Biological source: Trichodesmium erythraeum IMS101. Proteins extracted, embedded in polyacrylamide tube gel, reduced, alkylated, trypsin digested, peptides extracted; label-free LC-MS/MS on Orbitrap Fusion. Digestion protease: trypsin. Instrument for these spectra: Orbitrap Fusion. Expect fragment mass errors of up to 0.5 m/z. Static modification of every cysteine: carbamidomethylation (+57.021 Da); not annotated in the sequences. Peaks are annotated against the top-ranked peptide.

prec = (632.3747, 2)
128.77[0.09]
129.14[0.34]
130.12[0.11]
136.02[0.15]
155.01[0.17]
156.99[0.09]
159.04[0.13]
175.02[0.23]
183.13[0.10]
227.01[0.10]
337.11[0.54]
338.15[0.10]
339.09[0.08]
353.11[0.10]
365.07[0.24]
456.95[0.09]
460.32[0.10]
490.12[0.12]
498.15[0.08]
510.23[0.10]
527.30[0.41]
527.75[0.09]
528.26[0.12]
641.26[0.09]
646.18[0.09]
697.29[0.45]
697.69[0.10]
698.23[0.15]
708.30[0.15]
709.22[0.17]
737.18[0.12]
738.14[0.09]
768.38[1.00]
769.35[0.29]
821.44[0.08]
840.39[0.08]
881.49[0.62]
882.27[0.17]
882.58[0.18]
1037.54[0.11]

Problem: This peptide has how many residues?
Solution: 13 residues long.

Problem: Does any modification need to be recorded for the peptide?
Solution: No modification to report.

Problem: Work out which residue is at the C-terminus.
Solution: Arginine, symbol R.

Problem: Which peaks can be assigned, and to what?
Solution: [(175.02, "y1+"), (527.30, "y5+"), (697.29, "y7+"), (768.38, "y8+"), (881.49, "y9+"), (1037.54, "y11+"), (227.01, "b2+"), (156.99, "y1-H2O+"), (510.23, "y5-NH3+"), (365.07, "b4-H2O+"), (769.35, "y8+ iso1")]

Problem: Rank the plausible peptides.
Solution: EPGVIAGLPIAAR, 0.99

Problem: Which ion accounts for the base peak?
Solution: m/z 768.38 is labelled y8+, which refers to the last 8 residues (AGLPIAAR), charge 1+.

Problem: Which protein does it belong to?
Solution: Probable nicotinate-nucleotide pyrophosphorylase [carboxylating] (Tery_4352, Q10WN0), residues 50 to 62.